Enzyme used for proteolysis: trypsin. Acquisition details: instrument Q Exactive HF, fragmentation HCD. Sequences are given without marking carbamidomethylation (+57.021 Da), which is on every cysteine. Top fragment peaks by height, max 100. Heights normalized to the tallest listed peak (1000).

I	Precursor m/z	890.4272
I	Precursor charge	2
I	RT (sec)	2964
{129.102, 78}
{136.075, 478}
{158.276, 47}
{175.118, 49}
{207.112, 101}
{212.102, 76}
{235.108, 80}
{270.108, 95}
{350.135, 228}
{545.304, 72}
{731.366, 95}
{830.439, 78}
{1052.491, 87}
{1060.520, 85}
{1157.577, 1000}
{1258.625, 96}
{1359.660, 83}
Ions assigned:
mz,ion
175.118,y1
545.304,y4
731.366,y6
830.439,y7
1060.520,y9
1157.577,y10
1258.625,y11
1359.660,y12
235.108,b2
350.135,b3
207.112,a2
136.075,Imm-Y
Potential peptides:
1) YADATTPTEVADELQR (confidence 99%)
Calculated mass: 1778.8323 Da; Precursor mass error: +4.3 ppm; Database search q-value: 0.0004; Precursor neutral mass: 1778.840 Da; Stretches of unproven order: Y1-A2, T8-E9, A11-D12, E13-Q15